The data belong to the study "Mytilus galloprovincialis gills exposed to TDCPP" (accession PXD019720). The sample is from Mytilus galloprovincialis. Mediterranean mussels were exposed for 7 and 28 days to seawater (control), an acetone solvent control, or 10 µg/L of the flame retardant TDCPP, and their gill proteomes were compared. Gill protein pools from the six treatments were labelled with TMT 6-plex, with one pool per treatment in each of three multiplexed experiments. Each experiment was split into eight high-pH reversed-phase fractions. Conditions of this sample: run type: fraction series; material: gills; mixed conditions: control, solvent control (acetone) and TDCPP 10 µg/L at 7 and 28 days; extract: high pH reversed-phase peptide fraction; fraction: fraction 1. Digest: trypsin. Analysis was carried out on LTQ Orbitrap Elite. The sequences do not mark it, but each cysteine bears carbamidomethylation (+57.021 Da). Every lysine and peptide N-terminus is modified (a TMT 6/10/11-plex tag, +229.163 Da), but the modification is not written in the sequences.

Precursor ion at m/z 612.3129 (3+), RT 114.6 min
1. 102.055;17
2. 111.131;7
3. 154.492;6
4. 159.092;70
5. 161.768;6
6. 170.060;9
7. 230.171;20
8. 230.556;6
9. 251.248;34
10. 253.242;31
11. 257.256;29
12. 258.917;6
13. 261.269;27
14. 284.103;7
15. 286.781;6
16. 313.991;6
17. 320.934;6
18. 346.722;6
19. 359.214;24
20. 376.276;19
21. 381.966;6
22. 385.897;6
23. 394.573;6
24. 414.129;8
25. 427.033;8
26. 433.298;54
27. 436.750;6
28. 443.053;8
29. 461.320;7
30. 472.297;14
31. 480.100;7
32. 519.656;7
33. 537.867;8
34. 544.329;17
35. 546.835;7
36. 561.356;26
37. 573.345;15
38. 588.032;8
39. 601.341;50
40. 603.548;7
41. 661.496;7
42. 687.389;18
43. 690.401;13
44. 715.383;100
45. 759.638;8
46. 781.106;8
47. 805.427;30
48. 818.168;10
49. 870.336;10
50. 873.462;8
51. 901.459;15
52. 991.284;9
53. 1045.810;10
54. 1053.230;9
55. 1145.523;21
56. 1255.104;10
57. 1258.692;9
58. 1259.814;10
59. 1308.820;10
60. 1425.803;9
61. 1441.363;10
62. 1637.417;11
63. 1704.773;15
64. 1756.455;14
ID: ELENWEDEQGK
Est. probability: 99%
Lower-ranked matches: none
Chemical formula: C74[13C]8H125N17[15N]2O28
Matched intensity: 53%
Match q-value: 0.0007
Source protein: Protein kinase domain-containing protein (MGAL_10B061119, A0A8B6EB92)
Neutral mass: 1833.917 Da
Interpreted peaks: {"y1": 376.276, "y2": 433.298, "y3": 561.356, "y4": 690.401, "y5": 805.427, "b1": 359.214, "b2": 472.297, "b3": 601.341, "b4": 715.383, "b5": 901.459, "b7": 1145.523, "y3-NH3": 544.329, "a3": 573.345, "a4": 687.389, "immonium E": 102.055, "immonium W": 159.092, "tag ion": 230.171}